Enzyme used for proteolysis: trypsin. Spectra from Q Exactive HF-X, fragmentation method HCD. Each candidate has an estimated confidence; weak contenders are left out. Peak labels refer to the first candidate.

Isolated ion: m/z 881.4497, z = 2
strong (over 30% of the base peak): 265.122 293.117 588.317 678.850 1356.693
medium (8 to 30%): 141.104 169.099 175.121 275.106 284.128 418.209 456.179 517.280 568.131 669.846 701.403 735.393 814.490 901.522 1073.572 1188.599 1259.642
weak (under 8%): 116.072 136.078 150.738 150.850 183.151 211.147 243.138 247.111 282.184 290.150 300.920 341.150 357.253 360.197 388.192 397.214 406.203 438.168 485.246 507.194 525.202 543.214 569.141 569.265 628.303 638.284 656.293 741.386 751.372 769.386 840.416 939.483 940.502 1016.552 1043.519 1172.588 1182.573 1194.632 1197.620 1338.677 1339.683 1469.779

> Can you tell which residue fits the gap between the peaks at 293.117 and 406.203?
The interval measures 113.086 and matches leucine or isoleucine (L/I), residue mass 113.084.

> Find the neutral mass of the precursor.
1760.885 Da, which is the difference m/z − 1.00728 multiplied by 2.

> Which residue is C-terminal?
Arginine (R).

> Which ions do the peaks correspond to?
| m/z | ion |
|---|---|
| 136.078 | immonium Y |
| 141.104 | int(PA-CO) |
| 169.099 | int(PA) |
| 175.121 | y1 |
| 183.151 | int(LP-CO) |
| 211.147 | int(LP) |
| 265.122 | a2 |
| 275.106 | b2-H2O |
| 282.184 | int(LPA) |
| 284.128 | int(PAD) |
| 290.150 | y2 |
| 293.117 | b2 |
| 341.150 | int(PADG) |
| 388.192 | b3-H2O |
| 397.214 | int(LPAD) |
| 406.203 | b3 |
| 418.209 | y3 |
| 456.179 | int(PADGN(deam)) |
| 485.246 | b4-H2O |
| 517.280 | y4 |
| 543.214 | int(PADGN(deam)S) |
| 588.317 | y5 |
| 669.846 | y13-H2O²⁺ |
| 678.850 | y13²⁺ |
| 701.403 | y6 |
| 735.393 | y14²⁺ |
| 814.490 | y7 |
| 901.522 | y8 |
| 1016.552 | y9 |
| 1073.572 | y10 |
| 1188.599 | y11 |
| 1259.642 | y12 |
| 1338.677 | y13-H2O |
| 1339.683 | y13-H2O isotope |
| 1356.693 | y13 |
| 1469.779 | y14 |

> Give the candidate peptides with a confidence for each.
EYLPADGN(deam)SLLAVQDR
Confidence in the match: near certain

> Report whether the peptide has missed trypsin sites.
Count: 0.

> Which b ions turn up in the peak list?
b2 and b3.

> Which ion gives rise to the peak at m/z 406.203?
The peak at m/z 406.203 is assigned to b3, which represents the first 3 residues (EYL), charge 1+.

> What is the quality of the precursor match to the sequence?
The calculated value is m/z 881.4363, and the resulting error is +15.2 ppm.